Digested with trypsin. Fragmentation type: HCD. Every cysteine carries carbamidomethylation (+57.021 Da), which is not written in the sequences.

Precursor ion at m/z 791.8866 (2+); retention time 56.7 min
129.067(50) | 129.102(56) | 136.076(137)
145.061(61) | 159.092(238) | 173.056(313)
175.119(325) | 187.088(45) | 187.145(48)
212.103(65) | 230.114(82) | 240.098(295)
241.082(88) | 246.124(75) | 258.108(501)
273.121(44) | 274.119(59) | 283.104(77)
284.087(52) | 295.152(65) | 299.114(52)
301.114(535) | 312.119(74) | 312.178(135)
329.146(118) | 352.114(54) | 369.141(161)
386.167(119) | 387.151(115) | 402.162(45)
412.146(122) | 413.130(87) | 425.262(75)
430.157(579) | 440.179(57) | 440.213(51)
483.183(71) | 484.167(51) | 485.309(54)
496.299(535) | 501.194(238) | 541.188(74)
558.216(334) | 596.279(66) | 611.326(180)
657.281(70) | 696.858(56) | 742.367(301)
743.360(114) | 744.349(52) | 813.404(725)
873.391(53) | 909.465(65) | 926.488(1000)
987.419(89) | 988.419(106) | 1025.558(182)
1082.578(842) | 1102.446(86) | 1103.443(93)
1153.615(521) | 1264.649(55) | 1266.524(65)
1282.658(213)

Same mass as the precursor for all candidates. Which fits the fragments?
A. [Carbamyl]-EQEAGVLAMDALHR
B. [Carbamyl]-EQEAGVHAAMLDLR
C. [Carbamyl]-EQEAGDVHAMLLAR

The answer is A, [Carbamyl]-EQEAGVLAMDALHR.

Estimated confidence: very high
Assigned peaks: y1 = 175.12, y2 = 312.18, y3 = 425.26, y4 = 496.30, y5 = 611.33, y6 = 742.37, y7 = 813.40, y8 = 926.49, y9 = 1025.56, y10 = 1082.58, y11 = 1153.62, y12 = 1282.66, b1 = 173.06, b2 = 301.11, b3 = 430.16, b4 = 501.19, b5 = 558.22, b6 = 657.28, y2-NH3 = 295.15, y8-NH3 = 909.47, y12-H2O = 1264.65, y13-H2O^2 = 696.86, b2-H2O = 283.10, b2-NH3 = 284.09, b3-H2O = 412.15, b3-NH3 = 413.13, b4-H2O = 483.18, b4-NH3 = 484.17, b5-NH3 = 541.19, a1 = 145.06, a2 = 273.12, a3 = 402.16, int(AG) = 129.07, int(QE-CO) = 230.11, int(QE-H2O) = 240.10, int(QE) = 258.11, int(QEA) = 329.15, int(QEAG) = 386.17